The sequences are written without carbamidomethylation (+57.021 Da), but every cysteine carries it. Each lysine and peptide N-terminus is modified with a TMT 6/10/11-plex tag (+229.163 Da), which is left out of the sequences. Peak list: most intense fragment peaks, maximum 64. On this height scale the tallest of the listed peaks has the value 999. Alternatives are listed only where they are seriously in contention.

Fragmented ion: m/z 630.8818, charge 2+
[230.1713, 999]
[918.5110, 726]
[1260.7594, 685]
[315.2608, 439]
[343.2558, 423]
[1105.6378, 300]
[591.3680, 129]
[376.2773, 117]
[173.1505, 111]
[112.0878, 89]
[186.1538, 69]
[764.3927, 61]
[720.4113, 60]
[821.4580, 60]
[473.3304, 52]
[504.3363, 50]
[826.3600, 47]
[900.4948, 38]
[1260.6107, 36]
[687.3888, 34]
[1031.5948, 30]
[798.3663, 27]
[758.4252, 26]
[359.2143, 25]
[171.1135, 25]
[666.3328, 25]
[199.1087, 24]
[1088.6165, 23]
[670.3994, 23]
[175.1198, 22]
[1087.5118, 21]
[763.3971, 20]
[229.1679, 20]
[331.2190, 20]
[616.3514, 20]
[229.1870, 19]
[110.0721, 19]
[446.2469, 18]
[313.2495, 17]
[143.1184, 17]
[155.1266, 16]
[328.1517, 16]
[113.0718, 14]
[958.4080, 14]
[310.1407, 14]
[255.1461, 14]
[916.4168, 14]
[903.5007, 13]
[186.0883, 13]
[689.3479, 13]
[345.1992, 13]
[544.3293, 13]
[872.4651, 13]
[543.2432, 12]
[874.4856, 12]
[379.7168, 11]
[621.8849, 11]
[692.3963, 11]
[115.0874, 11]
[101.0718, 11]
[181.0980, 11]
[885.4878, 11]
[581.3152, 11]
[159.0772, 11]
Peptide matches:
  IPTESQK: firm
Molecular formula: C50[13C]8H99N11[15N]2O17 | Matched intensity: 73% | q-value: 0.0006 | Protein match: DNA-directed RNA polymerase subunit beta' (rpoC, Q0K607) | Species: Cupriavidus necator | Precursor neutral mass: 1259.749 Da | Stretches of unproven order: none
Interpreted peaks:
230.1713 → tag ion
918.5110 → y6
1260.7594 → parent
315.2608 → a1
343.2558 → b1
591.3680 → y3
376.2773 → y1
720.4113 → y4
821.4580 → y5
504.3363 → y2
900.4948 → y6-H2O
670.3994 → b4
328.1517 → int(PTE)
310.1407 → int(PTE-H2O)
543.2432 → int(PTESQ)
621.8849 → parent-H2O(2+)
101.0718 → Q immonium
885.4878 → b6

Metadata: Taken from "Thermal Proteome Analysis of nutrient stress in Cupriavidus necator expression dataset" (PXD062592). Sampled organism(s): Cupriavidus necator H16. The sample: strain: H16; material: cells. Digestion: trypsin. Instrument for these spectra: Q Exactive. Fragments with a clear isotope pattern were recalculated as singly charged ions.